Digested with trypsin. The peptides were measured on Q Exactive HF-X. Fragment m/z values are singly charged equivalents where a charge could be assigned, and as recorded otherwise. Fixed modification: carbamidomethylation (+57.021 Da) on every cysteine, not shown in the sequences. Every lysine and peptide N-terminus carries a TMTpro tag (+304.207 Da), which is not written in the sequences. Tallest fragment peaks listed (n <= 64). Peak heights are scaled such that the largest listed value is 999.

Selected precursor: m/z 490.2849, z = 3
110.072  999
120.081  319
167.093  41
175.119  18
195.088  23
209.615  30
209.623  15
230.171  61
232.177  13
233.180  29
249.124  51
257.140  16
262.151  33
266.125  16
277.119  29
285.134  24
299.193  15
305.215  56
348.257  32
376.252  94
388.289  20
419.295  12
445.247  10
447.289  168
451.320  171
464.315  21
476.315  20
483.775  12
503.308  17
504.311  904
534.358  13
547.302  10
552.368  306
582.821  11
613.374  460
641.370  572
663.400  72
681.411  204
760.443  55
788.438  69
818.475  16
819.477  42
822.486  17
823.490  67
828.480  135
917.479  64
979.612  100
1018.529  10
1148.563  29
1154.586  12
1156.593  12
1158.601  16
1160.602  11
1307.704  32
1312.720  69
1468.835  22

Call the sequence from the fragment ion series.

Precursor m/z = 490.2849, charge = 3+, neutral mass = 1467.833 Da.

In the y series, reading runs from the C-terminus and begins at water plus a proton (19.018):
y1 451.320: +432.302 = K(+304.21)
y2 552.368: +101.048 = T
y3 681.411: +129.043 = E
y4 828.480: +147.069 = F
Taking the last y ion from MH+ leaves 640.36 = a gap, left open

With a proton (1.007) as the starting point, the b ladder from the N-terminus reads:
b1 376.252: +375.245 = A with the terminal +304.21
b2 447.289: +71.037 = A
b3 504.311: +57.022 = G
b4 641.370: +137.059 = H
b5 788.438: +147.068 = F
b6 917.479: +129.041 = E
b7 1018.529: +101.050 = T
What remains between the final b ion and the whole peptide (MH+, less water)? 432.30 = K(+304.21)

The spectrum matches AAGHFETK, whose calculated mass is 1467.833 Da.

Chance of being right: 0.99
Matched peaks: 110.072 imm(H), 504.311 b(3)+, 641.370 b(4)+, 613.374 a(4)+, 120.081 imm(F), 552.368 y(2)+, 681.411 y(3)+, 451.320 y(1)+, 447.289 b(2)+, 828.480 y(4)+, 376.252 b(1)+, 663.400 y(3)-H2O+, 788.438 b(5)+, 917.479 b(6)+, 305.215 cleaved tag, 760.443 a(5)+, 249.124 internal FE-CO, 167.093 internal GH-CO, 348.257 a(1)+, 277.119 internal FE, 285.134 internal HF, 195.088 internal GH, 1468.835 precursor+, 476.315 a(3)+, 266.125 internal AGH, 257.140 internal HF-CO, 534.358 y(2)-H2O+, 419.295 a(2)+, 1018.529 b(7)+, 547.302 y(7)++